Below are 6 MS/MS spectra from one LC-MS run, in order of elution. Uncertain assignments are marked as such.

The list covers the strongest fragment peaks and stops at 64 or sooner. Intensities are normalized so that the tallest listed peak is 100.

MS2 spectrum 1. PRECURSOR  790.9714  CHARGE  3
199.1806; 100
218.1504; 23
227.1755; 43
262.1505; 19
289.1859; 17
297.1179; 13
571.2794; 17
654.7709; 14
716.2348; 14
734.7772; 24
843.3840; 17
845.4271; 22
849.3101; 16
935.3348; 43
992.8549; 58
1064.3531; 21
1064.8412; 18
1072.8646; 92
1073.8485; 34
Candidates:
#1 LLC(cam)N(deam)GDNDC(cam)GDQ(deam)SDEANC(cam)RR 55%
#2 LLC(cam)N(deam)GDNDC(cam)GDQSDEAN(deam)C(cam)RR 35%
The doubt is over which residue is modified.
Species: Homo sapiens
Measured neutral mass: 2369.892 Da
Labelled peaks for the leading candidate:
199.18 → a2
1072.86 → y18^2
992.85 → y17^2
227.18 → b2
935.33 → y16^2
734.78 → y12^2
1064.35 → y18-17^2
849.31 → y14^2
654.77 → y11^2

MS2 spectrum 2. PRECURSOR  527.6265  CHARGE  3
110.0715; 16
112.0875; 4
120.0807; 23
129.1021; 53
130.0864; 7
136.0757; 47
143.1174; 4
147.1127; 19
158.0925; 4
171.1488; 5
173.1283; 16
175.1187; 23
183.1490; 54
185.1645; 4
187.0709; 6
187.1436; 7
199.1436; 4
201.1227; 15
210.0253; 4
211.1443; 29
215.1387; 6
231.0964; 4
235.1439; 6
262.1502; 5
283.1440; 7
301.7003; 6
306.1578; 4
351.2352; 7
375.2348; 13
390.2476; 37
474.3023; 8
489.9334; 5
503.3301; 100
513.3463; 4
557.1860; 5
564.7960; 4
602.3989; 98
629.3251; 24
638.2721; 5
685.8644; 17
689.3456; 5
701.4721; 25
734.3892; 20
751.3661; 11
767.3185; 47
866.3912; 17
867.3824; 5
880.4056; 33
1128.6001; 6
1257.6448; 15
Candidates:
#1 IPIED(-h2o)GSGEVVLSRK 35%
#2 IPIEDGSGE(-h2o)VVLSRK 25%
#3 IPIEDGS(-h2o)GEVVLSRK 25%
#4 something else 15%
The doubt is over which residue is modified.
Species: Homo sapiens
Measured neutral mass: 1579.858 Da
Labelled peaks for the leading candidate:
503.33 → y4
602.40 → y5
183.15 → a2
129.10 → y1-18
390.25 → y3
880.41 → b9
211.14 → b2
701.47 → y6
629.33 → y12^2
734.39 → y14^2
147.11 → y1
685.86 → y13^2
173.13 → int(LS-28)
201.12 → int(LS)
1257.64 → y12
751.37 → b8
130.09 → y1-17
351.24 → y6^2
1128.60 → y11
187.07 → int(GE)
301.70 → y5^2
171.15 → int(VV-28)
489.93 → y14^3
199.14 → int(VV)
564.80 → y11^2
112.09 → imm R-17

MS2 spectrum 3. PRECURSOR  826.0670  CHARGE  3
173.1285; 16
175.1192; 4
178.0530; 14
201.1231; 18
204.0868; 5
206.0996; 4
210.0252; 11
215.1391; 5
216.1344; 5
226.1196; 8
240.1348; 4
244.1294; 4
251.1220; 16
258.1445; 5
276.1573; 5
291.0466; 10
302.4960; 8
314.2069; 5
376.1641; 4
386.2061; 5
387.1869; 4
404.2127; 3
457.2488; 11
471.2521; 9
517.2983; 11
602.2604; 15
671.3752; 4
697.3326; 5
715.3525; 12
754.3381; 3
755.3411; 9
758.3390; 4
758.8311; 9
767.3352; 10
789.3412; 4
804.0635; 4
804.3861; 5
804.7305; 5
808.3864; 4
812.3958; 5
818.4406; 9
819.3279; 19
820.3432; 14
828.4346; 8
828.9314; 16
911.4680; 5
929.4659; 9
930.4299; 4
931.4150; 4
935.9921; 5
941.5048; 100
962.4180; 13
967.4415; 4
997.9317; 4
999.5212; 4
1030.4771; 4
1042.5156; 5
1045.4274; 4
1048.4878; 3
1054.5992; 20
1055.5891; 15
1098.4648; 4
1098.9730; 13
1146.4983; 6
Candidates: no reliable match
Measured neutral mass: 2475.179 Da

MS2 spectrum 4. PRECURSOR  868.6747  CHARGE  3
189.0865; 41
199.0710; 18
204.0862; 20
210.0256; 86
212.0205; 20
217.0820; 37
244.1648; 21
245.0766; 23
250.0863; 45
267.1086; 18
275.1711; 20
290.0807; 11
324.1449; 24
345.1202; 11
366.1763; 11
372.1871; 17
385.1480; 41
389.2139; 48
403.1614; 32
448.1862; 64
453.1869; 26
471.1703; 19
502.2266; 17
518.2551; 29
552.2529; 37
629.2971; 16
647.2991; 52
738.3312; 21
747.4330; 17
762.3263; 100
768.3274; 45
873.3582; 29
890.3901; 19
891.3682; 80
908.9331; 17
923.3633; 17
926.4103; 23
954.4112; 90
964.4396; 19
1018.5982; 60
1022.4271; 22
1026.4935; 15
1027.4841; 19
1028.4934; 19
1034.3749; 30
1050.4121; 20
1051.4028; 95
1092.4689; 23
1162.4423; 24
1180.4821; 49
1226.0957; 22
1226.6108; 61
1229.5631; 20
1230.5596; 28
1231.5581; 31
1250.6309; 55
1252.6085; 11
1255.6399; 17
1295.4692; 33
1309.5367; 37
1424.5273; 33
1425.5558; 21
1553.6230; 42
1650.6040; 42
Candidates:
#1 DTWVEHWPEEDEC(cam)Q(deam)DEENQK 98%
Mods: carbamidomethylation on C13 and deamidation on Q14
Monoisotopic mass: 2603.0031 Da
Intensity explained: 55%
Cleavages seen: 13 of 19
Species: Homo sapiens
Measured neutral mass: 2603.002 Da
Labelled peaks:
762.33 → y6
1051.40 → y8
954.41 → b7
891.37 → y7
647.30 → y5
389.21 → y3
768.33 → b6
1650.60 → y13
1553.62 → b12
385.15 → b3-18
189.09 → a2
552.25 → int(WVEH)
1309.54 → b10
217.08 → b2
1295.47 → y10
403.16 → b3
1034.37 → y8-17
518.26 → y4
873.36 → y7-18
453.19 → int(EHW)
324.14 → int(HW)
926.41 → a7
245.08 → int(ED)
275.17 → y2
471.17 → int(PEED)
199.07 → b2-18
267.11 → int(EH)
502.23 → b4
372.19 → y3-17
290.08 → int(EC(cam))
366.18 → int(VEH)

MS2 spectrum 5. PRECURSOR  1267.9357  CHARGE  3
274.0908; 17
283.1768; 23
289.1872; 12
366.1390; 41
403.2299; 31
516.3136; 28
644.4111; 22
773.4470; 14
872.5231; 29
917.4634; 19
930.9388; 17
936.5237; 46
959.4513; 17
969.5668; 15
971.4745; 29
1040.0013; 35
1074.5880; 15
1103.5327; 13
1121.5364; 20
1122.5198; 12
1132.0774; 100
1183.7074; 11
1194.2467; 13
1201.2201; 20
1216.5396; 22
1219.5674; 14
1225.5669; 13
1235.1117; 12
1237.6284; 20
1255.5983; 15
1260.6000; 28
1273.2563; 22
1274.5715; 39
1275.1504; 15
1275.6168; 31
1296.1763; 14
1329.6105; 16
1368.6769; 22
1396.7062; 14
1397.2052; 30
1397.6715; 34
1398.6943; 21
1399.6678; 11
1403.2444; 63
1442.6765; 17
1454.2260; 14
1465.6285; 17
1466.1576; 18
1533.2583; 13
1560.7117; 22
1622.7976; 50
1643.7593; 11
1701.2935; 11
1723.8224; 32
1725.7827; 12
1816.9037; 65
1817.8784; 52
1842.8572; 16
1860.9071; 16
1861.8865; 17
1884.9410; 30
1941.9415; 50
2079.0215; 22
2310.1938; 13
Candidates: unidentified
Measured neutral mass: 3800.785 Da

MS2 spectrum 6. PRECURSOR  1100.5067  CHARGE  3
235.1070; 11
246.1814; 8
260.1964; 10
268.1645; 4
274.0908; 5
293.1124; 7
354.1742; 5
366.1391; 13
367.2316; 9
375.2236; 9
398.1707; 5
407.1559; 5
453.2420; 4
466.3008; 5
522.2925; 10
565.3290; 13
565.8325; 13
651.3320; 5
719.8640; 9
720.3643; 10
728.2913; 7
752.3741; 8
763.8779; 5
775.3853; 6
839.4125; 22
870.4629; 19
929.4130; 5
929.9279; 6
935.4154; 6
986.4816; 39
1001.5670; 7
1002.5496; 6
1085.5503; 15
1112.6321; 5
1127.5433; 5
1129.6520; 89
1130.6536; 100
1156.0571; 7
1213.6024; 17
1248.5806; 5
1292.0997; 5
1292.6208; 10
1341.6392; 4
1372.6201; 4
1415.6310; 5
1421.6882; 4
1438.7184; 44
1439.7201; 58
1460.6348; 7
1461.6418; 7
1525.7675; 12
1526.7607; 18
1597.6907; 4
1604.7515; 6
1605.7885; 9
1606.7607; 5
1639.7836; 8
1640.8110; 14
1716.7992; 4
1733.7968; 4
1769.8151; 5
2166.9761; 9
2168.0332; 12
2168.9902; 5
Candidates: no reliable match
Measured neutral mass: 3298.498 Da

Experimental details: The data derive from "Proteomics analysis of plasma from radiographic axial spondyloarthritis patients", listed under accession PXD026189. Material from Homo sapiens was analysed. Recorded for this sample: material: depleted plasma; treatment: adalimumab; clinical group: axial spondyloarthritis, non-responder. Enzyme: trypsin. Data acquired on Q Exactive HF.